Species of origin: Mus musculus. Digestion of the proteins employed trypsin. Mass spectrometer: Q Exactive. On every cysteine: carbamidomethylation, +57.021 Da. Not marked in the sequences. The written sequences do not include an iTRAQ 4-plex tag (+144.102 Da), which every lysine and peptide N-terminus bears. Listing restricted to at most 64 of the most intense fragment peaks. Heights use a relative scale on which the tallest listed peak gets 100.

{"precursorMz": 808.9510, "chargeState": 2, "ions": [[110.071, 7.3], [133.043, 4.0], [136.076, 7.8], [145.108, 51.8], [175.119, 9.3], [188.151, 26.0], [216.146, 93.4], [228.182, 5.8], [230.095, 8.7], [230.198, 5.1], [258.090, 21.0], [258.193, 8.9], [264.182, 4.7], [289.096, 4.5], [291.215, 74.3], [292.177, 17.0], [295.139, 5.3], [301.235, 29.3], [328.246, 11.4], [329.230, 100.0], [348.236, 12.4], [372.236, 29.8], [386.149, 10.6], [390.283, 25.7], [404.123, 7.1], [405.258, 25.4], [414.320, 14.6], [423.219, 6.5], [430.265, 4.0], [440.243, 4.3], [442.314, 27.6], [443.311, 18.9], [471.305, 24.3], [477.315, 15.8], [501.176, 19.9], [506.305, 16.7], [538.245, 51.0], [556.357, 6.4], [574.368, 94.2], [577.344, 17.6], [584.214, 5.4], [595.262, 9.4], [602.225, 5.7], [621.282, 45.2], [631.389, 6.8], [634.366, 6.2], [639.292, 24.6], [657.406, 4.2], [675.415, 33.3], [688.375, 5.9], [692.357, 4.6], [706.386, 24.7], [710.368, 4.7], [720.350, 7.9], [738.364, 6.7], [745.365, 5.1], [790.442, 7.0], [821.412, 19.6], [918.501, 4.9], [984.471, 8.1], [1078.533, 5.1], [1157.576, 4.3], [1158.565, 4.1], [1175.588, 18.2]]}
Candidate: AILPCQDTPSVK
Posterior probability: 0.99
Calculated monoisotopic mass: 1615.8847 Da; Precursor mass error: +1.7 ppm; Explained intensity: 60%; Bonds covered: 11 of 11; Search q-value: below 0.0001; From protein: Leukotriene A-4 hydrolase (Lta4h, P24527); Location: 143-154; Species: Mus musculus; Residues whose order the peaks leave open: none
Labelled peaks: b2 = 329.230, y4 = 574.368, b1 = 216.146, y1 = 291.215, cleaved tag = 145.108, y5 = 675.415, a2 = 301.235, b3 = 442.314, a1 = 188.151, y2 = 390.283, int PC = 258.090, int PCQD = 501.176, y9 = 1175.588, y3 = 477.315, a3 = 414.320, int PCQ = 386.149, int PC-28 = 230.095, int CQD = 404.123, y6 = 790.442, y4-18 = 556.357, int PCQDT = 602.225, y8 = 1078.533, y7 = 918.501, int CQ = 289.096, y9-18 = 1157.576, y5-18 = 657.406, y9-17 = 1158.565, immonium C(cam) = 133.043